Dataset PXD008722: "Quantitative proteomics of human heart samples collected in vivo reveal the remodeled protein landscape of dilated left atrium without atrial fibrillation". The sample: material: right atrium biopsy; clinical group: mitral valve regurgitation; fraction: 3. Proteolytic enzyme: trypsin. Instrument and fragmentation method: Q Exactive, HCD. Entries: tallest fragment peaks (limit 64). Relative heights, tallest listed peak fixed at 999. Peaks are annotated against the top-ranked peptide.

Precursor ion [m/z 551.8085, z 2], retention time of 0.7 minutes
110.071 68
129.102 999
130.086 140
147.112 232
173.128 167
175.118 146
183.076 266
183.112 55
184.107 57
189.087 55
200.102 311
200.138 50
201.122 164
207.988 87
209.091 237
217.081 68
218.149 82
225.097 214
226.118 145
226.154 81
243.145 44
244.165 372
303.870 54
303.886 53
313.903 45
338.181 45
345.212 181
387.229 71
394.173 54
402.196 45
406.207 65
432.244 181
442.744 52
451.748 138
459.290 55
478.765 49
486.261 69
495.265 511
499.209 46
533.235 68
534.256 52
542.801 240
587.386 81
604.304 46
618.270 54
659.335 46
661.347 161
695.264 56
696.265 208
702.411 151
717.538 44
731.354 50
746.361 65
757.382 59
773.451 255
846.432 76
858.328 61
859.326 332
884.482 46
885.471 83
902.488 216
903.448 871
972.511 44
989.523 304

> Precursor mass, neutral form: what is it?
Taking the proton mass 1.00728 off the m/z and then multiplying by 2 gives 1101.602 Da.

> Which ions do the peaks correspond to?
147.112: y1; 244.165: y2; 459.290: y4; 587.386: y5; 702.411: y6; 773.451: y7; 387.229: y7++; 902.488: y8; 451.748: y8++; 989.523: y9; 495.265: y9++; 201.122: b2; 731.354: b7; 129.102: y1-H2O; 130.086: y1-NH3; 226.154: y2-H2O; 884.482: y8-H2O; 885.471: y8-NH3; 442.744: y8-H2O++; 486.261: y9-H2O++; 183.112: b2-H2O; 173.128: a2; 542.801: precursor-H2O++; 402.196: internal ADKS

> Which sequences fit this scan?
ISEADKSKPK (almost certain, 99%)
Another precursor seems to contribute: AQGGQTQSPTK (2+), giving 200.102: b2; 345.212: y3; 432.244: y4; 661.347: y6; 846.432: y8; 903.448: y9